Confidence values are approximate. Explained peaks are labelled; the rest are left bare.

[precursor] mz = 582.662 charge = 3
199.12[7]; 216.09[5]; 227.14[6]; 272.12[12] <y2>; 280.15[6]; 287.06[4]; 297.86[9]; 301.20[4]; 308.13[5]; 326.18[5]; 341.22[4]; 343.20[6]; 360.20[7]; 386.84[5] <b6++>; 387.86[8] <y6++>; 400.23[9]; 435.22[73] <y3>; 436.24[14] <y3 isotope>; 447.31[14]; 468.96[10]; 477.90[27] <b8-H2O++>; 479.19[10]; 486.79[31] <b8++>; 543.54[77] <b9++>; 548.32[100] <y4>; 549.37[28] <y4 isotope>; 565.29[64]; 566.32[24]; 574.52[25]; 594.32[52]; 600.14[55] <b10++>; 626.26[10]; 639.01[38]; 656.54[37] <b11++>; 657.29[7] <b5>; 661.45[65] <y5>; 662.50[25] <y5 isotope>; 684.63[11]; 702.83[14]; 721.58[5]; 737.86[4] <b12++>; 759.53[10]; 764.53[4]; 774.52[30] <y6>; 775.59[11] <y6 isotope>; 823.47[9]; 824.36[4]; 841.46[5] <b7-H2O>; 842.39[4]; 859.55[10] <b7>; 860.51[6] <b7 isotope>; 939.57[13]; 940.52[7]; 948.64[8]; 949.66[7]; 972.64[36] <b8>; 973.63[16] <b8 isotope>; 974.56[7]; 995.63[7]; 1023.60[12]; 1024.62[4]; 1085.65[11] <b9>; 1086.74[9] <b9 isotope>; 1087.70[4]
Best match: (+57.02)-APFRQDSILIIYPR (confidence 70%)
Precursor neutral mass: 1744.964 Da

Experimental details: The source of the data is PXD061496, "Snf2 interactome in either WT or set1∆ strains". Taxonomy: Saccharomyces cerevisiae. Conditions of this sample: material: Snf2-GFP affinity purification; extract: GFP nanobody pull-down, in-gel trypsin digest. Enzyme: trypsin. Data acquired on Orbitrap Fusion. Fragment m/z values are accurate only to about 0.5.